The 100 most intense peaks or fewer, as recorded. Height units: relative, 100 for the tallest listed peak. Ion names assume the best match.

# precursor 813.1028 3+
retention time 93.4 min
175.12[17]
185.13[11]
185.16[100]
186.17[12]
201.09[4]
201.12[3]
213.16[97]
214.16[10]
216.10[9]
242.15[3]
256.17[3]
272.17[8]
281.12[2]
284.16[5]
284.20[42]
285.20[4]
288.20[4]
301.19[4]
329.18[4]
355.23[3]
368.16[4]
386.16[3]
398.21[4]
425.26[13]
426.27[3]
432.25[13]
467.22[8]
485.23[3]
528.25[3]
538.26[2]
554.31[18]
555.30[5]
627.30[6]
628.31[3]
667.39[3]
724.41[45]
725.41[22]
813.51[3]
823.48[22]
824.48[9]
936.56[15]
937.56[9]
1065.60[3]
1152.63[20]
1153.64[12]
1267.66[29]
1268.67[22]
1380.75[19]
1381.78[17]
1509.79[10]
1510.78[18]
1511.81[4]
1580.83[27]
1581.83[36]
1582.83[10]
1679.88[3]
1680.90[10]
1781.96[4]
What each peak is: y1 (175.12), y2 (288.20), y3 (425.26), y4 (554.31), y5 (667.39), y6 (724.41), y7 (823.48), y8 (936.56), y9 (1065.60), y10 (1152.63), y11 (1267.66), y12 (1380.75), y13 (1509.79), y14 (1580.83), b2 (213.16), b3 (284.20), b4 (355.23), a2 (185.16), LA internal (185.13), AE internal (201.09), TV internal (201.12), ASG internal (216.10), LAA internal (256.17), a2 M+1 (186.17), b2 M+1 (214.16), b3 M+1 (285.20), y3 M+1 (426.27), y6 M+1 (725.41), y7 M+1 (824.48), y8 M+1 (937.56), y10 M+1 (1153.64), y11 M+1 (1268.67), y13 M+1 (1510.78), y14 M+1 (1581.83), y14 M+2 (1582.83)
Proposed sequence: VLAASGGTTVAEIDSELVGIEHLR [confident, 99%]
Modifications: none
Elemental formula: C105H177N29O37
Monoisotopic mass: 2436.2860 Da
Error: +0.2 ppm
Share of listed intensity explained: 85%
Bonds covered: 17 of 23
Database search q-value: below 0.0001
Measured neutral mass: 2436.287 Da
Residues the ladder does not order: V1-L2, S5-V10

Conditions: Origin (species): Microbacterium sp. Experimental condition: strain: HG3. Enzymatic digestion was performed using trypsin. Instrument for these spectra: Q Exactive HF.